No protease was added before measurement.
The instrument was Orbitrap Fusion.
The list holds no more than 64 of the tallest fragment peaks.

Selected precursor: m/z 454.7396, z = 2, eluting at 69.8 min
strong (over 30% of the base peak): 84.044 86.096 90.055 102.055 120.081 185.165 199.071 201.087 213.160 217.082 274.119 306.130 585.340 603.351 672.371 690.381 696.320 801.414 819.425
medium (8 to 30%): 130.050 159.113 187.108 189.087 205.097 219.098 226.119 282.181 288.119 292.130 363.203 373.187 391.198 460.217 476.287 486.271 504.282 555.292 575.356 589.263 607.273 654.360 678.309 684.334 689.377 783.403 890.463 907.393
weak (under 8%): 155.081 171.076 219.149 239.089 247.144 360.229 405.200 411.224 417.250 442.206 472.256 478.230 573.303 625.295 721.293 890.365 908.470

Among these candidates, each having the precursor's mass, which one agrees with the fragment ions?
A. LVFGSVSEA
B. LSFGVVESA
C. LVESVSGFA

A
Per candidate, the matched b and y ions number 12 for A, 6 for B and 4 for C.

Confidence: near certain
Annotated peaks: 84.044 -> E-H2O immonium, 86.096 -> L/I immonium, 90.055 -> y1, 102.055 -> E immonium, 120.081 -> F immonium, 159.113 -> int SV-CO, 185.165 -> a2, 187.108 -> int SV, 189.087 -> int SE-CO, 199.071 -> int SE-H2O, 201.087 -> y2-H2O, 205.097 -> int FG, 213.160 -> b2, 217.082 -> int SE, 219.098 -> y2, 219.149 -> int VF-CO, 247.144 -> int VF, 274.119 -> int FGS-H2O, 288.119 -> y3-H2O, 292.130 -> int FGS, 306.130 -> y3, 360.229 -> b3, 391.198 -> int VFGS, 405.200 -> y4, 417.250 -> b4, 476.287 -> a5, 486.271 -> b5-H2O, 504.282 -> b5, 575.356 -> a6, 585.340 -> b6-H2O, 603.351 -> b6, 672.371 -> b7-H2O, 678.309 -> y7-H2O, 690.381 -> b7, 696.320 -> y7, 801.414 -> b8-H2O, 819.425 -> b8, 908.470 -> parent